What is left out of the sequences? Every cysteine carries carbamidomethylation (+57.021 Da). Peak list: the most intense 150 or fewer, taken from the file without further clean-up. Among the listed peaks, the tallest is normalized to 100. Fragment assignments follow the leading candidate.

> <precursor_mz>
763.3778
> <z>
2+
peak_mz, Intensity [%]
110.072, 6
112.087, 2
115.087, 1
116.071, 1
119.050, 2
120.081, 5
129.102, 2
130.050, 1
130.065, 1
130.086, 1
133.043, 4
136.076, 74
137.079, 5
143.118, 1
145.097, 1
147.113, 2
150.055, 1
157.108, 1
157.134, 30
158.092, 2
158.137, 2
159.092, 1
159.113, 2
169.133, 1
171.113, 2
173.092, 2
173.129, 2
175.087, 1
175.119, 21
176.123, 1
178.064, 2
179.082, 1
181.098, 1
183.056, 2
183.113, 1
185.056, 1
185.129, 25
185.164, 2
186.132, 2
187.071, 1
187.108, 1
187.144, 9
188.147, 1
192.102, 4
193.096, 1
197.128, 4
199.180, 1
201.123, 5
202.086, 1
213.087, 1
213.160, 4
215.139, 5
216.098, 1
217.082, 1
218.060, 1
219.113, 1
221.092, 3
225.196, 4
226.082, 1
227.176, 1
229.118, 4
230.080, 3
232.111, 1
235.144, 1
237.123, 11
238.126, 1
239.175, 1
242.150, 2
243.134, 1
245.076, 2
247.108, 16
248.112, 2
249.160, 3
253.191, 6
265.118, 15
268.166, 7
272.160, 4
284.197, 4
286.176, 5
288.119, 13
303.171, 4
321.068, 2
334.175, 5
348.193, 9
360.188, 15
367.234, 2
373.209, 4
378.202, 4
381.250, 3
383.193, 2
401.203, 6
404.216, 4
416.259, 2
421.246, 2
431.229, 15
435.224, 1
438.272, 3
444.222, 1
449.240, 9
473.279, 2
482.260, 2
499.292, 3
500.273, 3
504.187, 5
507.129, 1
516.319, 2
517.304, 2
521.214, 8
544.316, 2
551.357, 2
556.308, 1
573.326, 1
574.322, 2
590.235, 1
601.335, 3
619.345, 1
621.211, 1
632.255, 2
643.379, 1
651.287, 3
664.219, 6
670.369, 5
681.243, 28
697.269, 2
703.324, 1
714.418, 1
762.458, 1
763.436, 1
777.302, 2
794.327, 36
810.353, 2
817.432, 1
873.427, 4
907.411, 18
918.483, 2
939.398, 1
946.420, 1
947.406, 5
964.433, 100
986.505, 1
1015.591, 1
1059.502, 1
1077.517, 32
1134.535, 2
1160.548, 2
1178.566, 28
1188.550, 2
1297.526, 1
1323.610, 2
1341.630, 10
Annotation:
y1: 175.119
y4: 521.214
y5: 681.243
y6: 794.327
y7: 907.411
y8: 964.433
y9: 1077.517
y10: 1178.566
y11: 1341.630
b2: 185.129
b3: 348.193
b4: 449.240
b6: 619.345
y1-18: 157.108
y1-17: 158.092
y4-17: 504.187
y5-17: 664.219
y6-17: 777.302
y8-18: 946.420
y8-17: 947.406
y9-18: 1059.502
y10-18: 1160.548
y11-18: 1323.610
b4-18: 431.229
b5-18: 544.316
b6-18: 601.335
b7-18: 714.418
a2: 157.134
a4: 421.246
internal LG-28: 143.118
internal LG: 171.113
internal GE: 187.071
internal TL-28: 187.144
internal TL-18: 197.128
internal LL-28: 199.180
internal TL: 215.139
internal CG: 218.060
internal LL: 227.176
internal YT-28: 237.123
internal YT-18: 247.108
internal YT: 265.118
internal TLG: 272.160
internal LGL: 284.197
internal CC: 321.068
internal LYT: 378.202
internal YTLG: 435.224
Imm-R-17: 112.087
Imm-C(cam): 133.043
Imm-Y: 136.076
Imm-Y+i: 137.079
a2+i: 158.137
y1+i: 176.123
b2+i: 186.132
internal TL-28+i: 188.147
internal YT-28+i: 238.126
internal YT-18+i: 248.112
Call: ALYTLGLLCCGER (99%)
Elemental formula: C65H108N18O20S2 | Calculated mass: 1524.7429 Da | Share of listed intensity explained: 72% | Cleavages seen: 9 of 12 | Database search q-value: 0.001 | Order not shown by the fragments: A1-L2, C10-E12

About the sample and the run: Organisms in this study: Spodoptera frugiperda and Trichoplusia ni. The sample: strain: Sf21; material: cells; extract: tryptic peptides, high pH reversed-phase prefractionated; method: MaxQuant Andromeda peak list, HCD FTMS. Protein digestion was performed with trypsin. Fragment peaks have been charge-reduced to 1+ wherever their charge could be determined.